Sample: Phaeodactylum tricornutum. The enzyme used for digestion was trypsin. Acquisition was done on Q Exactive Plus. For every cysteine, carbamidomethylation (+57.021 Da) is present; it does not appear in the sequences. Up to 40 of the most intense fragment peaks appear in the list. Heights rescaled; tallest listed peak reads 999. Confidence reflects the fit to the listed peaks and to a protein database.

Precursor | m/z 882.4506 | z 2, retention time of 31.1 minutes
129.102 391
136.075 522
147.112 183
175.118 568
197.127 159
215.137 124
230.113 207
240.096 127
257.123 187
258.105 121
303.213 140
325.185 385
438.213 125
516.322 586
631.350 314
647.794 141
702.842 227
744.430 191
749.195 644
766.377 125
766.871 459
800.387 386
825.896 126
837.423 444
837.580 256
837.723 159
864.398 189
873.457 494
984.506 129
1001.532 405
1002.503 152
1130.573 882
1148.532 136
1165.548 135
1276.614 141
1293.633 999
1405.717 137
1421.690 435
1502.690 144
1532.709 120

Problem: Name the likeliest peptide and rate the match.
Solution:
1) LTQQYEQELDNVRK, probability 0.99

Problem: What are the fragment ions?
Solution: 129.102 y1-H2O, 136.075 immonium Y, 147.112 y1, 197.127 b2-H2O, 215.137 b2, 230.113 int TQ, 240.096 int EQ-H2O, 257.123 int QQ, 258.105 int EQ, 303.213 y2, 325.185 b3-H2O, 516.322 y4, 631.350 y5, 702.842 y11-NH3^2, 744.430 y6, 766.377 y12-H2O^2, 766.871 y12-NH3^2, 800.387 b13-H2O^2, 825.896 y13^2, 984.506 y8-NH3, 1001.532 y8, 1130.573 y9, 1276.614 y10-NH3, 1293.633 y10, 1421.690 y11, 1532.709 y12-NH3